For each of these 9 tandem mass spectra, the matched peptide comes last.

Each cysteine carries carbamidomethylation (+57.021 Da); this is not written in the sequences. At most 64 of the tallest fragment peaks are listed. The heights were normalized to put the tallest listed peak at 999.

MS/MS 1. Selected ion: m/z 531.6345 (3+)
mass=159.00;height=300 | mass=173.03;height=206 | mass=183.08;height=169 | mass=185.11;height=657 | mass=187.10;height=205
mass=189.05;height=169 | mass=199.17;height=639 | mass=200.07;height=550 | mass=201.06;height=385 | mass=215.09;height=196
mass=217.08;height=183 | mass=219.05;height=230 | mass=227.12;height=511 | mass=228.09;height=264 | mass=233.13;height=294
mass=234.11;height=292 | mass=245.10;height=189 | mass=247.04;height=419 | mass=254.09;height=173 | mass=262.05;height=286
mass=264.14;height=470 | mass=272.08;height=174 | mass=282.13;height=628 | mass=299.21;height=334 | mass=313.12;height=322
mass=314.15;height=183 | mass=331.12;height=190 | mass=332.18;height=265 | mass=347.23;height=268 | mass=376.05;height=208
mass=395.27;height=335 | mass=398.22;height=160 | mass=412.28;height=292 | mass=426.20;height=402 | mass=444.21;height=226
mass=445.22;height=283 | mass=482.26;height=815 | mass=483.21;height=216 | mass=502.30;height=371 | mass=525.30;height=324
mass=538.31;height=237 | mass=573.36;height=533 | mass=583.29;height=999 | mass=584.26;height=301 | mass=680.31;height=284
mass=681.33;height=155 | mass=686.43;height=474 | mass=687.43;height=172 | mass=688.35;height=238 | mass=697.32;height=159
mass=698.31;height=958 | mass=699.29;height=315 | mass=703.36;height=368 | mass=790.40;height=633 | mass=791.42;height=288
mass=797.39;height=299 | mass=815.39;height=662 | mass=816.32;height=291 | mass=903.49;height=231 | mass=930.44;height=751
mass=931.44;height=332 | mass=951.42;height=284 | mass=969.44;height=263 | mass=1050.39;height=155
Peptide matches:
1. ILAQVVGDVDTSLPR(+10) | 99%
Molecular formula: C63[13C]6H119N15[15N]4O23
Error: +0.5 ppm
Species: Homo sapiens
Fragment ions:
185.11: y1+
282.13: y2+
395.27: y3+
482.26: y4+
583.29: y5+
698.31: y6+
797.39: y7+
969.44: y9+
227.12: b2+
426.20: b4+
525.30: b5+
264.14: y2-H2O+
680.31: y6-H2O+
951.42: y9-H2O+
332.18: b7-H2O++
199.17: a2+
398.22: a4+
483.21: y4+ isotope
699.29: y6+ isotope

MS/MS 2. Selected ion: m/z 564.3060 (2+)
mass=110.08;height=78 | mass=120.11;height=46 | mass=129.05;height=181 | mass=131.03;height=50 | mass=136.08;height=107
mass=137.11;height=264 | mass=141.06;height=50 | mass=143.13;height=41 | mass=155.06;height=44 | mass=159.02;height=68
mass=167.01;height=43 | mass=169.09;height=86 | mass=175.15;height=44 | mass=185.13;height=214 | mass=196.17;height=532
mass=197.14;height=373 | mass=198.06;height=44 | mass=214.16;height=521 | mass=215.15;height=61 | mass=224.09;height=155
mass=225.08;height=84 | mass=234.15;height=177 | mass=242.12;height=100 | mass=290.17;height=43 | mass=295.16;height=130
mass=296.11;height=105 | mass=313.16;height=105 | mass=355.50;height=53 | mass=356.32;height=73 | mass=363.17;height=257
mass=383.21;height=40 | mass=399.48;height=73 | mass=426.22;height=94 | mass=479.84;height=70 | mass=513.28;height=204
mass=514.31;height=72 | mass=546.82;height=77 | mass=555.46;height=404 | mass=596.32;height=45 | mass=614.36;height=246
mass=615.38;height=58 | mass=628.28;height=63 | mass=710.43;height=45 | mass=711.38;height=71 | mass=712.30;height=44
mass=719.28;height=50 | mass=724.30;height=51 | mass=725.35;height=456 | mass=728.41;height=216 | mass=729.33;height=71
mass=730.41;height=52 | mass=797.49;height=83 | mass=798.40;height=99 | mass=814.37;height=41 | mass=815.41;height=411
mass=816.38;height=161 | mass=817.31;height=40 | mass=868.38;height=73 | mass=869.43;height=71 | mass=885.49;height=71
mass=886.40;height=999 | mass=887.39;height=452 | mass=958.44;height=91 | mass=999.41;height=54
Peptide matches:
1. QIASNTSLQR(+10) | 99%
Molecular formula: C39[13C]6H80N12[15N]4O17
Error: +0.4 ppm
Species: Homo sapiens
Fragment ions:
185.13: y1+
426.22: y3+
513.28: y4+
614.36: y5+
728.41: y6+
815.41: y7+
886.40: y8+
242.12: b2+
167.01: y1-H2O+
596.32: y5-H2O+
710.43: y6-H2O+
711.38: y6-NH3+
868.38: y8-H2O+
224.09: b2-H2O+
383.21: b4-NH3+
214.16: a2+
295.16: b3-H2O+ or y2-H2O+
313.16: y2+ or b3+
797.49: b8-H2O+ or y7-H2O+
798.40: b8-NH3+ or y7-NH3+
555.46: prec-H2O++
729.33: y6+ isotope
816.38: y7+ isotope
887.39: y8+ isotope

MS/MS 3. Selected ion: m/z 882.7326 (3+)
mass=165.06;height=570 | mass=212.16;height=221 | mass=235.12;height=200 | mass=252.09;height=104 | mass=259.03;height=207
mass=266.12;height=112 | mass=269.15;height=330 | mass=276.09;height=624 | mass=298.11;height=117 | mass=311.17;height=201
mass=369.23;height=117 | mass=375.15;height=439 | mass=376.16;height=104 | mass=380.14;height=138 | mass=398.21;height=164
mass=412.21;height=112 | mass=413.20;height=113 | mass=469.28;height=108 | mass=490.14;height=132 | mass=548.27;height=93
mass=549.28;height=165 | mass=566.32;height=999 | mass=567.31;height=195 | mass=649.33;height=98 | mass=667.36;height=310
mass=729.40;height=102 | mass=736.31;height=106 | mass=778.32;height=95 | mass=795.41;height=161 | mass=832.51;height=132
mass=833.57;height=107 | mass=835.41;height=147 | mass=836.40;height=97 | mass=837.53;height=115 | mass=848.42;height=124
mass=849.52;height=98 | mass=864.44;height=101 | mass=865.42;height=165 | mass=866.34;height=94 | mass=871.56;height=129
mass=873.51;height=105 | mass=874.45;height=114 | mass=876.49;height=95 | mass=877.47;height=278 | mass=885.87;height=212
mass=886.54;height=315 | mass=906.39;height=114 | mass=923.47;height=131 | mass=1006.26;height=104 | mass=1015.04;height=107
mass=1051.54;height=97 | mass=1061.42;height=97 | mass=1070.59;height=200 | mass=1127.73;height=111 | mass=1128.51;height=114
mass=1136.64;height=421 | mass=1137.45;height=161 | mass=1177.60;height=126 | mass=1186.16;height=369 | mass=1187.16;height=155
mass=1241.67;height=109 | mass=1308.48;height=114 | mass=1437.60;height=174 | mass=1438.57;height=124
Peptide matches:
1. M(ox)QVDQEEPHVEEQQQQTPAENK(+8) | 99%
Molecular formula: C101[13C]6H168N30[15N]2O44S
Error: +0.2 ppm
Species: Homo sapiens
Fragment ions:
269.15: y2+
398.21: y3+
469.28: y4+
235.12: y4++
566.32: y5+
667.36: y6+
795.41: y7+
923.47: y8+
1051.54: y9+
1308.48: y11+
1437.60: y12+
837.53: y14++
885.87: y15++
1015.04: y17++
1136.64: y19++
1186.16: y20++
276.09: b2+
375.15: b3+
490.14: b4+
252.09: y2-NH3+
548.27: y5-H2O+
549.28: y5-NH3+
649.33: y6-H2O+
906.39: y8-NH3+
259.03: b2-NH3+
376.16: b3+ isotope
567.31: y5+ isotope
1438.57: y12+ isotope

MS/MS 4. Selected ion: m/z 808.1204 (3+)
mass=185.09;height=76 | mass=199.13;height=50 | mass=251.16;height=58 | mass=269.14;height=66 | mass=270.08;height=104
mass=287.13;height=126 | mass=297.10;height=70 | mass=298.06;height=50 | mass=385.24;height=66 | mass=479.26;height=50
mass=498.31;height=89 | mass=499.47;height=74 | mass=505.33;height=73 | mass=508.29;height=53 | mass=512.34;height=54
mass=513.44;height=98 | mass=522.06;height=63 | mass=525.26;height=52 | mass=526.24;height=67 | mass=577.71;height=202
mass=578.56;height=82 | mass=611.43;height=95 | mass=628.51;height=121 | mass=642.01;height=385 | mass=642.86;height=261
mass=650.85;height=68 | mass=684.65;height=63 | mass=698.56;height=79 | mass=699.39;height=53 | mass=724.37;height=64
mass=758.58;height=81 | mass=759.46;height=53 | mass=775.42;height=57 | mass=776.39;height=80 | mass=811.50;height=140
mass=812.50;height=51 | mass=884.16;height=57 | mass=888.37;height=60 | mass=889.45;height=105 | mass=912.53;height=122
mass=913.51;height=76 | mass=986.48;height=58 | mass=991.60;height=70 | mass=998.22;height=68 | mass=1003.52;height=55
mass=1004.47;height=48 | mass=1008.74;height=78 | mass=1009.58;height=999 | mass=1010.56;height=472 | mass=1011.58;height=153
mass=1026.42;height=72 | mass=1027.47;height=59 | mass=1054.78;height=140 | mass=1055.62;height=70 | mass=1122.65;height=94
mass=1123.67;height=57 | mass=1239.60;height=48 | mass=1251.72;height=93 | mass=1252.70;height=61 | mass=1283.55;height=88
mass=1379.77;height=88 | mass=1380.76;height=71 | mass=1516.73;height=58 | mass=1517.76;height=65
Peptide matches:
1. QWLDLHLHQEIPTSLLILSR(+10) | 99%
Molecular formula: C105[13C]6H178N26[15N]4O30
Error: -0.6 ppm
Species: Homo sapiens
Fragment ions:
185.09: y1+
385.24: y3+
498.31: y4+
611.43: y5+
724.37: y6+
811.50: y7+
912.53: y8+
1009.58: y9+
505.33: y9++
1122.65: y10+
1251.72: y11+
1379.77: y12+
1516.73: y13+
884.16: y15++
998.22: y17++
1054.78: y18++
650.85: b10++
991.60: y9-H2O+
297.10: b2-H2O+
525.26: b4-H2O+
526.24: b4-NH3+
775.42: b6-H2O+
776.39: b6-NH3+
888.37: b7-H2O+
889.45: b7-NH3+
1026.42: b8-NH3+
513.44: b8-H2O++
1283.55: b10-NH3+
642.01: b10-H2O++
287.13: a2+
812.50: y7+ isotope
913.51: y8+ isotope
1010.56: y9+ isotope
1027.47: b8-NH3+ isotope
1123.67: y10+ isotope
1252.70: y11+ isotope
1380.76: y12+ isotope
1517.76: y13+ isotope

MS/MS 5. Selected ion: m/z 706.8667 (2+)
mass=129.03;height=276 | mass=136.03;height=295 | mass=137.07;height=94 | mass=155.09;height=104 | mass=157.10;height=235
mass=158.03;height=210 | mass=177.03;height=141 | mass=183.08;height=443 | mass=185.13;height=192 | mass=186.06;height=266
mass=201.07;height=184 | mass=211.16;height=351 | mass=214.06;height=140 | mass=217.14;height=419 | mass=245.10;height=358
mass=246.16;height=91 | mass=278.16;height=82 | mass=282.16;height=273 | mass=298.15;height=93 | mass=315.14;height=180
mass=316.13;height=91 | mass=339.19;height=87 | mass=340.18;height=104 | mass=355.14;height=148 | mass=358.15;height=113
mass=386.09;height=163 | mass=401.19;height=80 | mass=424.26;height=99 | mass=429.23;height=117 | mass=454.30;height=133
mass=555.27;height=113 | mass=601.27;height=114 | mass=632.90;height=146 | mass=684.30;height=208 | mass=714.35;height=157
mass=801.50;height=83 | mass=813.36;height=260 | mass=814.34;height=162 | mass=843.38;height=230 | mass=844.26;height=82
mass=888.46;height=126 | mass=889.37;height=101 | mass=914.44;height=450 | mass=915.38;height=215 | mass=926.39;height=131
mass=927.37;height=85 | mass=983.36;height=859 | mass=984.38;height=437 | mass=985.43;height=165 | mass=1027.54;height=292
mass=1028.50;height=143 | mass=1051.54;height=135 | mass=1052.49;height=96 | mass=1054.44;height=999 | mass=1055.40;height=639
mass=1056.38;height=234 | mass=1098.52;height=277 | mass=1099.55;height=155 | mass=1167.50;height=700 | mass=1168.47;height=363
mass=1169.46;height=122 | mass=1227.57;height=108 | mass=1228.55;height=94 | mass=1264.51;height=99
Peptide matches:
1. NAEALAELSESLR(+10) | 99%
Molecular formula: C52[13C]6H99N13[15N]4O23
Error: +0.4 ppm
Species: Homo sapiens
Fragment ions:
185.13: y1+
298.15: y2+
601.27: y5+
714.35: y6+
843.38: y7+
914.44: y8+
1027.54: y9+
1098.52: y10+
1227.57: y11+
186.06: b2+
315.14: b3+
386.09: b4+
358.15: a4+
844.26: y7+ isotope
915.38: y8+ isotope
1099.55: y10+ isotope

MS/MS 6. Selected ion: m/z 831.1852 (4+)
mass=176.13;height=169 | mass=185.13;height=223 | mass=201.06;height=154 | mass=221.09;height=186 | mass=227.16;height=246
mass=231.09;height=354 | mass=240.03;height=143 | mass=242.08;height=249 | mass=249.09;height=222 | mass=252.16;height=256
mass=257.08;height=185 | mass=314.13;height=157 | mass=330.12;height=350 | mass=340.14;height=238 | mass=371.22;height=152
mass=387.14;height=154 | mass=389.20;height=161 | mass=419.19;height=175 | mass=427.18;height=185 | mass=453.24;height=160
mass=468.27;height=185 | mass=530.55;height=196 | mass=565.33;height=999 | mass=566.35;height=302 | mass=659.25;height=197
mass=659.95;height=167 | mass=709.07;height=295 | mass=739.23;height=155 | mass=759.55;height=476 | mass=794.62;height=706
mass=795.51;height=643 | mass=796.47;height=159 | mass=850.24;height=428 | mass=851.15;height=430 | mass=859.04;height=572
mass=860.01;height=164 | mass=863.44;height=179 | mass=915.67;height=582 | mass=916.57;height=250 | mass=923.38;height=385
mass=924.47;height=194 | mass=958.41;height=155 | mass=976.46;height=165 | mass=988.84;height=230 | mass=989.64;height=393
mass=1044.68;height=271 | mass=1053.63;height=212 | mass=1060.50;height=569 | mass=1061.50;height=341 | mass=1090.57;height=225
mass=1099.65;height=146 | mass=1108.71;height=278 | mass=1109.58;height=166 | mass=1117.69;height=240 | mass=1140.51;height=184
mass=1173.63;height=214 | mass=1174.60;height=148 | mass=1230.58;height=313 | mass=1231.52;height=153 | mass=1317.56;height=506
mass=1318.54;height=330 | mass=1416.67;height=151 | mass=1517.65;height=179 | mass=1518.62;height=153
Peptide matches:
1. FTVAMSPELIQQFLQATVSGLHETQPPSVR(+10) | 99%
Molecular formula: C142[13C]6H235N35[15N]4O45S
Error: +0.4 ppm
Species: Homo sapiens
Fragment ions:
185.13: y1+
371.22: y3+
468.27: y4+
565.33: y5+
923.38: y8+
1060.50: y9+
1230.58: y11+
1317.56: y12+
659.25: y12++
1416.67: y13+
709.07: y13++
1517.65: y14+
759.55: y14++
859.04: y16++
915.67: y17++
988.84: y18++
249.09: b2+
419.19: b4+
863.44: b8+
976.46: b9+
231.09: b2-H2O+
330.12: b3-H2O+
958.41: b9-H2O+
221.09: a2+
530.55: y15+++ or y9++
794.62: y7+ or y15++
1173.63: y10+ or y21++
566.35: y5+ isotope
924.47: y8+ isotope
1061.50: y9+ isotope
1231.52: y11+ isotope
1318.54: y12+ isotope
1518.62: y14+ isotope

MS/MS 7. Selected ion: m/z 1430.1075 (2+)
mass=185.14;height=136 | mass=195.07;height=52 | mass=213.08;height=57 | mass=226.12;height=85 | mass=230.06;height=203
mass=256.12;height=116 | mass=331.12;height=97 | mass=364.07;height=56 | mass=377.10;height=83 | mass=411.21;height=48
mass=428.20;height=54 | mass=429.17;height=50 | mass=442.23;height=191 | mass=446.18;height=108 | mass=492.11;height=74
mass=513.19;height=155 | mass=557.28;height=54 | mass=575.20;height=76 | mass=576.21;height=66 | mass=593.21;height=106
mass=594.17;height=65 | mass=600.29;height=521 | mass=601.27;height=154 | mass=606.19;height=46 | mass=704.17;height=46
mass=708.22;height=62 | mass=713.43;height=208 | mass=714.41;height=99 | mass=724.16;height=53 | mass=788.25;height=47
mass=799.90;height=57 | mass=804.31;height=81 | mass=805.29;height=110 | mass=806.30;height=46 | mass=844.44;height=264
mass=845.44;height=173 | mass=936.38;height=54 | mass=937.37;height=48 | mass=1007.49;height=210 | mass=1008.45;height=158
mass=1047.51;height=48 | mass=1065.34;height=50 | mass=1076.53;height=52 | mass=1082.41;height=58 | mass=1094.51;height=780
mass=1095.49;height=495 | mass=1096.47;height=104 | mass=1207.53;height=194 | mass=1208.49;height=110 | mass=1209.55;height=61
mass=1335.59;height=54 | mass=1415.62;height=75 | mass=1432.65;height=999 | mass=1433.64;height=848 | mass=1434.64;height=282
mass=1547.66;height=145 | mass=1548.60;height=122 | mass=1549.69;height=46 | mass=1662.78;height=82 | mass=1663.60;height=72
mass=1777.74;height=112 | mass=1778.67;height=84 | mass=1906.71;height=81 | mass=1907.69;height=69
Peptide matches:
1. TQTDFNDMEDDDPQISYMISAWAR(+10) | 99%
Molecular formula: C115[13C]6H177N27[15N]4O45S2
Error: -1.2 ppm
Species: Homo sapiens
Fragment ions:
185.14: y1+
256.12: y2+
442.23: y3+
513.19: y4+
600.29: y5+
713.43: y6+
844.44: y7+
1007.49: y8+
1094.51: y9+
1335.59: y11+
1432.65: y12+
1547.66: y13+
1662.78: y14+
1777.74: y15+
1906.71: y16+
230.06: b2+
331.12: b3+
446.18: b4+
593.21: b5+
1082.41: b9+
1076.53: y9-H2O+
1415.62: y12-NH3+
213.08: b2-NH3+
428.20: b4-H2O+
575.20: b5-H2O+
804.31: b7-H2O+
805.29: b7-NH3+
936.38: b8-NH3+
1065.34: b9-NH3+
1207.53: y10+ or y20++
601.27: y5+ isotope
714.41: y6+ isotope
806.30: b7-NH3+ isotope
845.44: y7+ isotope
1008.45: y8+ isotope
1095.49: y9+ isotope
1433.64: y12+ isotope
1548.60: y13+ isotope
1663.60: y14+ isotope
1778.67: y15+ isotope
1907.69: y16+ isotope

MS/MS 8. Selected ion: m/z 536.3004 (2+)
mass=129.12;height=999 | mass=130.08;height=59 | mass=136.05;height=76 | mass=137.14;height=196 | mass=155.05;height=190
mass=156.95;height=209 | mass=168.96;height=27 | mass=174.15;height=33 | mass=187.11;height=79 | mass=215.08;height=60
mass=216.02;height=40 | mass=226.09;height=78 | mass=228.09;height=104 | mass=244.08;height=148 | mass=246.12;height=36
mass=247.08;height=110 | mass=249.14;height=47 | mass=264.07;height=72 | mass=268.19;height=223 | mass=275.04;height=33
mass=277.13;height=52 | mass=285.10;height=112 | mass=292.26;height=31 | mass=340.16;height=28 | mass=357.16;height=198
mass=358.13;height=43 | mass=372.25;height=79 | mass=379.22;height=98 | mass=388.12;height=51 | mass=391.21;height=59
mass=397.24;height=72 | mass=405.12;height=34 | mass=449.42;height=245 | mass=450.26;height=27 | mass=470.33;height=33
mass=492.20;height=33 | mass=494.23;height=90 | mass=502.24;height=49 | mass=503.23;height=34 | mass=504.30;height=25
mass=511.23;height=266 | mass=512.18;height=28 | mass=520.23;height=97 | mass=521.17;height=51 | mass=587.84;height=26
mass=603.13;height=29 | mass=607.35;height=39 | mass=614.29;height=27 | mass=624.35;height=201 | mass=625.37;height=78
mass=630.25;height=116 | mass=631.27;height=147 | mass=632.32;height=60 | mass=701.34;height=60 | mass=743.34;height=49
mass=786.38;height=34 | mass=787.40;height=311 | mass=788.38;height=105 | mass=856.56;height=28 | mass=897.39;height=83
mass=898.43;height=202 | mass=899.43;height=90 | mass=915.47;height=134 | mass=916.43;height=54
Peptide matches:
1. GVQYLNEIK(+8) | 99%
Molecular formula: C42[13C]6H78N10[15N]2O15
Error: +1.0 ppm
Species: Homo sapiens
Fragment ions:
155.05: y1+
268.19: y2+
397.24: y3+
511.23: y4+
624.35: y5+
787.40: y6+
915.47: y7+
156.95: b2+
285.10: b3+
137.14: y1-H2O+
379.22: y3-H2O+
494.23: y4-NH3+
247.08: y4-H2O++
607.35: y5-NH3+
897.39: y7-H2O+
898.43: y7-NH3+
449.42: y7-H2O++
786.38: b7-H2O+
129.12: a2+
136.05: imm Y
512.18: y4+ isotope
625.37: y5+ isotope
788.38: y6+ isotope
916.43: y7+ isotope

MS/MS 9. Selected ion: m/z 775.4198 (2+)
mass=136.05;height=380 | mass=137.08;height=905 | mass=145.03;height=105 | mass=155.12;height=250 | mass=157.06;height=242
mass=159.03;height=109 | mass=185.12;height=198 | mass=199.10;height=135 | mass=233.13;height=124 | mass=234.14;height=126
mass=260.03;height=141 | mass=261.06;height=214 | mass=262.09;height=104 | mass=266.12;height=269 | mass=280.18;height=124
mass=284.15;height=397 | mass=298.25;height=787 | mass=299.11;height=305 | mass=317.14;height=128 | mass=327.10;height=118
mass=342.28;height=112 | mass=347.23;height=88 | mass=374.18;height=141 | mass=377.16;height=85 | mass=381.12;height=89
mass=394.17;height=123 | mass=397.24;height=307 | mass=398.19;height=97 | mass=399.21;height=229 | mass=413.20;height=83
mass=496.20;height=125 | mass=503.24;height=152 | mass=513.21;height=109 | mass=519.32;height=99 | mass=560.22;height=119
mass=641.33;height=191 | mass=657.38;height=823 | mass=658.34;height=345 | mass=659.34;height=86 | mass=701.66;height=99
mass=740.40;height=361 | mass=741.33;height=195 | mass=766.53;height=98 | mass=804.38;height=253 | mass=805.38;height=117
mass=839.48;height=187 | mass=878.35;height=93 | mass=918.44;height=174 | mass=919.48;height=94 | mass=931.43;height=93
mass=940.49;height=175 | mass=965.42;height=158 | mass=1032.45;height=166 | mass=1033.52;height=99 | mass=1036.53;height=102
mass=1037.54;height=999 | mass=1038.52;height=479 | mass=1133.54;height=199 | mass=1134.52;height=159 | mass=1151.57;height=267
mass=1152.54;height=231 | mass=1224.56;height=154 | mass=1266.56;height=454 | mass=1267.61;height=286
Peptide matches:
1. FK(+8)DNPTVVVEDLR(+10) | 99%
Molecular formula: C56[13C]12H110N12[15N]6O22
Error: -1.0 ppm
Species: Homo sapiens
Fragment ions:
185.12: y1+
298.25: y2+
413.20: y3+
641.33: y5+
740.40: y6+
839.48: y7+
940.49: y8+
1037.54: y9+
519.32: y9++
1151.57: y10+
1266.56: y11+
284.15: b2+
399.21: b3+
513.21: b4+
280.18: y2-H2O+
266.12: b2-H2O+
381.12: b3-H2O+
496.20: b4-NH3+
766.53: prec-H2O++
741.33: y6+ isotope
1038.52: y9+ isotope
1152.54: y10+ isotope
1267.61: y11+ isotope

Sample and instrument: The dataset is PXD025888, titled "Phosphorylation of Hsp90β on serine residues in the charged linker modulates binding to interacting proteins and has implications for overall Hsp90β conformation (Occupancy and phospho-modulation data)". Organism: Homo sapiens. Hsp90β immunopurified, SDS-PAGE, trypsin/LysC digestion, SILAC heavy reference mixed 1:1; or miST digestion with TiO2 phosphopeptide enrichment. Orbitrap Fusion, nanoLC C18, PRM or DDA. Measurements were performed with Orbitrap Fusion as the instrument. Fragments were measured at unit resolution, so match them within 0.5 m/z.